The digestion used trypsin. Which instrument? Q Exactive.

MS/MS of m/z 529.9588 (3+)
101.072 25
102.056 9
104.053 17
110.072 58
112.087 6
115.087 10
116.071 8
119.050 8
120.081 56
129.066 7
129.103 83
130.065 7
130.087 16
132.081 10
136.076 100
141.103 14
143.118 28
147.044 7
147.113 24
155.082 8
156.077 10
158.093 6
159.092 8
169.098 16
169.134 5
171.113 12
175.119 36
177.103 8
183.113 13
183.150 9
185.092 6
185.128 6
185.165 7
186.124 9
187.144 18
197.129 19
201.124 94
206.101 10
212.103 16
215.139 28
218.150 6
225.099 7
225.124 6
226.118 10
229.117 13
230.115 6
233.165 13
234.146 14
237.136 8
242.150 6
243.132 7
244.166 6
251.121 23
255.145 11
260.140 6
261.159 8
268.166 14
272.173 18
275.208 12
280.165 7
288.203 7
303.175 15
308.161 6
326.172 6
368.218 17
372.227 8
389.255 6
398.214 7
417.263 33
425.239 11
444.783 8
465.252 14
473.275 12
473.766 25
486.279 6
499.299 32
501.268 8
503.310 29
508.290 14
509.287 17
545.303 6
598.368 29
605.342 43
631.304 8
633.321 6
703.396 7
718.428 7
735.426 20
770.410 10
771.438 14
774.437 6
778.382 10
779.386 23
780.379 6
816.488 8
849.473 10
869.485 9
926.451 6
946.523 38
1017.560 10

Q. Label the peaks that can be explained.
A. [(175.119, "y(1)"), (272.173, "y(2)"), (499.299, "y(4)"), (598.368, "y(5)"), (735.426, "y(6)"), (368.218, "y(6)^2+"), (849.473, "y(7)"), (425.239, "y(7)^2+"), (946.523, "y(8)"), (473.766, "y(8)^2+"), (1017.560, "y(9)"), (509.287, "y(9)^2+"), (229.117, "b(2)"), (158.093, "y(1)-17"), (255.145, "y(2)-17"), (465.252, "y(8)-17^2+"), (201.124, "a(2)"), (101.072, "immonium Q"), (110.072, "immonium H"), (112.087, "immonium R-17")]

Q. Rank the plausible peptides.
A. DLQTLAPNHVNLPR, 0.99

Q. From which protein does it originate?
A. Mmc1 C-terminal domain-containing protein (NCU03624, Q1K7Q9), residues 109 to 122.

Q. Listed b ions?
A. b2.

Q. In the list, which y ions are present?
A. y1, y2, y4, y5, y6, y7, y8 and y9.